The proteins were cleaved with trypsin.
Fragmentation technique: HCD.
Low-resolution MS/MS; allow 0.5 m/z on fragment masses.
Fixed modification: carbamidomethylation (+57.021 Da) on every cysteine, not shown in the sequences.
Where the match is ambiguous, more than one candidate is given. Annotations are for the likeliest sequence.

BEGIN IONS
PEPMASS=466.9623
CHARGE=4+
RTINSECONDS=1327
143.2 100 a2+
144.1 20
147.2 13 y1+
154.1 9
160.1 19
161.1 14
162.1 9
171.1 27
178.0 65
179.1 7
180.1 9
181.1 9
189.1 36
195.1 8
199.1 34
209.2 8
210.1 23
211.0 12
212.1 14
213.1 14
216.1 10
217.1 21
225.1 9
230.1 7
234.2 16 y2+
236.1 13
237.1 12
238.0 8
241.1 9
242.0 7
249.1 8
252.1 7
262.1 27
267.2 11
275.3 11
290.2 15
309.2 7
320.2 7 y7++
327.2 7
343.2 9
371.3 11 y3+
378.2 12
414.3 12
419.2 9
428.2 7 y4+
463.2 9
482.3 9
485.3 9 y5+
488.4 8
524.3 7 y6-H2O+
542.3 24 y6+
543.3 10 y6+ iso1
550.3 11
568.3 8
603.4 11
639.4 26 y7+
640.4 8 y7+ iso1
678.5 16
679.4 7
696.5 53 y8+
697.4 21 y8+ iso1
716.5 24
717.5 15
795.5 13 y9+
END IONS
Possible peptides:
1. AVCEESQEHVGPGGGHSK (99%)
PTMs: only the fixed ones | Calculated mass: 1863.8170 Da | Explained intensity: 32% | Backbone bonds with an ion: 9 of 17 | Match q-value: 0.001